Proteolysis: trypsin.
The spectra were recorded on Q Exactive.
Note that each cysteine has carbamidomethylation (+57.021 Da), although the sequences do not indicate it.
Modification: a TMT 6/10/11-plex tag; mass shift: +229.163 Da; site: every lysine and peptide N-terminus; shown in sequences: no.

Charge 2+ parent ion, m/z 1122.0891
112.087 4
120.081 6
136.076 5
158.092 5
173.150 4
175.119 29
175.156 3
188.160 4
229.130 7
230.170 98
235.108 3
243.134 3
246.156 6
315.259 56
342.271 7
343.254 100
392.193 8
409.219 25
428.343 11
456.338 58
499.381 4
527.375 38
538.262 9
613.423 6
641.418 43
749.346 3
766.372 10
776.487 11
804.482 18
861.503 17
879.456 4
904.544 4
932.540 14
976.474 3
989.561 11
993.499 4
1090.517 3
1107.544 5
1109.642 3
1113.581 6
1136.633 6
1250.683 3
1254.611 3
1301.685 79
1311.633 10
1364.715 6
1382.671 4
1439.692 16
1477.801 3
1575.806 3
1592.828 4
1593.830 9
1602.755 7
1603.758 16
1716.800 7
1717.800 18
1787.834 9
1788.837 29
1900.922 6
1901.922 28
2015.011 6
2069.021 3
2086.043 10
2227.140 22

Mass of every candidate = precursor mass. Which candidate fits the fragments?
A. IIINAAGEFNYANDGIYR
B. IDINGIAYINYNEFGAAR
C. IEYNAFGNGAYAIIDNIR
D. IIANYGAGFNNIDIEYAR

Choose D, IIANYGAGFNNIDIEYAR.

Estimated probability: 0.99
Matched peaks:
343.254,b1
230.170,tag ion
456.338,b2
315.259,a1
641.418,b4
527.375,b3
175.119,y1
409.219,y3
804.482,b5
861.503,b6
1439.692,y13
932.540,b7
989.561,b8
776.487,a5
428.343,a2
766.372,y6
1311.633,y11
538.262,y4
1787.834,y16
392.193,y3-NH3
1602.755,y14
1716.800,y15
229.130,y2-NH3
613.423,a4
1113.581,p-NH3(2+)
1136.633,b9
120.081,imm(F)
1900.922,y17
1364.715,b11
246.156,y2
1107.544,y9
158.092,y1-NH3
136.076,imm(Y)
499.381,a3
1382.671,y12
1592.828,b13
993.499,y8
879.456,y7
112.087,imm(R-NH3)
904.544,a7
749.346,y6-NH3
1575.806,b13-NH3
243.134,int(IE)
1477.801,b12
1250.683,b10
1090.517,y9-NH3
235.108,int(YA)
976.474,y8-NH3
1254.611,y10